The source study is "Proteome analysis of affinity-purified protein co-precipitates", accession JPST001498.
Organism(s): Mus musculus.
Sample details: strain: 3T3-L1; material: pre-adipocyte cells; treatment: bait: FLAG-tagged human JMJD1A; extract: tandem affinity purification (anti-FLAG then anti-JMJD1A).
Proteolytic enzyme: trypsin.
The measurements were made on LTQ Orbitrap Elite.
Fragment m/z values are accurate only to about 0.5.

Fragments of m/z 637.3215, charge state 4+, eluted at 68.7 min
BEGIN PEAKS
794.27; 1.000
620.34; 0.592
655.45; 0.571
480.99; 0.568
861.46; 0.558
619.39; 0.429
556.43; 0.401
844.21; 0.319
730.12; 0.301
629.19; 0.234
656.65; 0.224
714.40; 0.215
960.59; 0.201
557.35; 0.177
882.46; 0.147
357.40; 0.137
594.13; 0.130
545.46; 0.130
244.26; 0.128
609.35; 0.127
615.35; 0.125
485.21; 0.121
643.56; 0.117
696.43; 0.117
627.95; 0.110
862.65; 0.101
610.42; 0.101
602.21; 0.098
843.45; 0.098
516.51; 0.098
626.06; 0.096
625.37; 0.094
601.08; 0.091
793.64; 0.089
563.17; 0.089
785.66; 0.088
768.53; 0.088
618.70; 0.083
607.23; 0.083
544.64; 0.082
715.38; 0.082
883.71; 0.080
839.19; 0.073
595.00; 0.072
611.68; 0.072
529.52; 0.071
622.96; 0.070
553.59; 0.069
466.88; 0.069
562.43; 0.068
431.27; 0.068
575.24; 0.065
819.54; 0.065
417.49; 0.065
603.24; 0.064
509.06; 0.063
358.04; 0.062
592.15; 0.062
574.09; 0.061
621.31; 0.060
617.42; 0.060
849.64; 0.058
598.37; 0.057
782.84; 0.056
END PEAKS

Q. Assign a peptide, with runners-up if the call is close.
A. LQQSGEAFVQDDSC[Carbamidomethyl]VNIVAQLPK, 99%

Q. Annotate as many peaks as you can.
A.
| m/z | ion |
|---|---|
| 244.26 | y2 |
| 357.40 | y3 |
| 480.99 | b9++ |
| 556.43 | y5 |
| 557.35 | y5 M+1 |
| 602.21 | b11++ |
| 625.37 | b6-H2O |
| 655.45 | y6 |
| 696.43 | b7-H2O |
| 714.40 | b7 |
| 715.38 | b7 M+1 |
| 730.12 | y13++ |
| 768.53 | y7 |
| 794.27 | y14++ |
| 843.45 | y15++ or b8-H2O |
| 861.46 | b8 |
| 862.65 | b8 M+1 |
| 882.46 | y8 |
| 960.59 | b9 |

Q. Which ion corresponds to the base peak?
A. At m/z 794.27: y14++, corresponding to the last 14 residues (QDDSCVNIVAQLPK), charge 2+.

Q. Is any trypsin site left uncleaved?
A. Count: 0.